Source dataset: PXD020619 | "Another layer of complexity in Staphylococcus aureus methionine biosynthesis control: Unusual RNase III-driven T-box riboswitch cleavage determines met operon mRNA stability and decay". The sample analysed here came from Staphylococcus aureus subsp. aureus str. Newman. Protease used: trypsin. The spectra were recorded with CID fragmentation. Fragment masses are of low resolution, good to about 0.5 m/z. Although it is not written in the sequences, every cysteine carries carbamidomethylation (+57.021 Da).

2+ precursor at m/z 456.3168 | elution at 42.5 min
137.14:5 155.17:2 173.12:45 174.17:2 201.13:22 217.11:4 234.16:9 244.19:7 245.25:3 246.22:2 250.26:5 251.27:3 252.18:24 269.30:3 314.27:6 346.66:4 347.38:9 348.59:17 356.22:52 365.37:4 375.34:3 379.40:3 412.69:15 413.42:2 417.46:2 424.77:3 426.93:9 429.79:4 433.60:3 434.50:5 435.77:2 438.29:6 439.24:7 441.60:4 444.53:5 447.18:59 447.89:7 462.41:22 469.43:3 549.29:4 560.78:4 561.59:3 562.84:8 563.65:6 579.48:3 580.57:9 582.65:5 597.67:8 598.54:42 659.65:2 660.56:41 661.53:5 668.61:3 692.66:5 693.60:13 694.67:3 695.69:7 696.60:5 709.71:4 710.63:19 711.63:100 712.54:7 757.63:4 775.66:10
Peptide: SLLK(+8)PLPK(+8) [0.99]
Mods: a heavy SILAC label on K4 and a heavy SILAC label on K8
Formula: C31[13C]12H78N6[15N]4O10
Calculated monoisotopic mass: 910.6186 Da
Precursor error: +0.4 ppm
Bonds covered: 6 of 7
Protein: Large ribosomal subunit protein uL2 (rplB, A6QJ89)
Location: 32-39
Observed mass: 910.619 Da
Annotation:
* 155.17 = y1
* 252.18 = y2
* 365.37 = y3
* 462.41 = y4
* 598.54 = y5
* 711.63 = y6
* 356.22 = y6^2+
* 201.13 = b2
* 314.27 = b3
* 660.56 = b6
* 757.63 = b7
* 234.16 = y2-H2O
* 347.38 = y3-H2O
* 693.60 = y6-H2O
* 173.12 = a2
* 447.18 = prec-H2O^2+
* 661.53 = b6 isotope
* 694.67 = y6-H2O isotope
* 712.54 = y6 isotope